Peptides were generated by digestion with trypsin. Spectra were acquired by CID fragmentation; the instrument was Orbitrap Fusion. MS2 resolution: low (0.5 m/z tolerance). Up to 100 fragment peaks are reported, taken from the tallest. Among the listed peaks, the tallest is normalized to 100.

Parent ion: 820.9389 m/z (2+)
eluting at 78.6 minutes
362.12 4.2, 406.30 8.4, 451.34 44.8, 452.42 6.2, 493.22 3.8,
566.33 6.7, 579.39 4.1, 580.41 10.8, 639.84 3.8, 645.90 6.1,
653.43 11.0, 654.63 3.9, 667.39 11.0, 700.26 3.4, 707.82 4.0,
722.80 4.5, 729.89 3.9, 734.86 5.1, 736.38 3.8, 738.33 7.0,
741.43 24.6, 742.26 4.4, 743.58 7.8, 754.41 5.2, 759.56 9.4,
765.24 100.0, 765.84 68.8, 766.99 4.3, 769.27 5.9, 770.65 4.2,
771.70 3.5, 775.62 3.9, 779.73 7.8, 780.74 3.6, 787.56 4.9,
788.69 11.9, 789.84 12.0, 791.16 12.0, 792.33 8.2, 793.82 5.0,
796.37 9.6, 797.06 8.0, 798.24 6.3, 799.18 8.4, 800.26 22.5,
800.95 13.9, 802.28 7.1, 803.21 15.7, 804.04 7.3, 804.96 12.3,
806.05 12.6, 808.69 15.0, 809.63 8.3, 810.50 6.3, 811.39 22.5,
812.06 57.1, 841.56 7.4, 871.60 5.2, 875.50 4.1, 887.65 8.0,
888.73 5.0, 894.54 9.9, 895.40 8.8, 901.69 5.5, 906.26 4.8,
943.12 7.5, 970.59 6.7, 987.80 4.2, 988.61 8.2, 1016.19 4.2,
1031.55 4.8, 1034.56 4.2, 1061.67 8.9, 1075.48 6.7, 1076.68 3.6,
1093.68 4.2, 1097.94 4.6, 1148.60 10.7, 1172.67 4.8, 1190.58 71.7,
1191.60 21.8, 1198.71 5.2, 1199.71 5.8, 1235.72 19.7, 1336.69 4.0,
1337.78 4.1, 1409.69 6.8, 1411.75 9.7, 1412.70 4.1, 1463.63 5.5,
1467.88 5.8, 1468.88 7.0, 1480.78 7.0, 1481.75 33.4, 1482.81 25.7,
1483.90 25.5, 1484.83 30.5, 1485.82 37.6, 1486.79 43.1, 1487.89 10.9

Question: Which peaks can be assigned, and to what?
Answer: 451.34 = y1, 566.33 = y2, 653.43 = y3, 887.65 = y5, 1061.67 = y7, 1148.60 = y8, 1235.72 = y9, 406.30 = b1, 580.41 = b3, 667.39 = b4, 754.41 = b5, 841.56 = b6, 988.61 = b7, 1075.48 = b8, 1190.58 = b9, 736.38 = b5-H2O, 970.59 = b7-H2O, 812.06 = prec-H2O²⁺, 452.42 = y1 13C, 654.63 = y3 13C, 888.73 = y5 13C, 1191.60 = b9 13C

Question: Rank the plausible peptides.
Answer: (tmtpro)-TSSSSSFSDK(tmtpro) (0.99)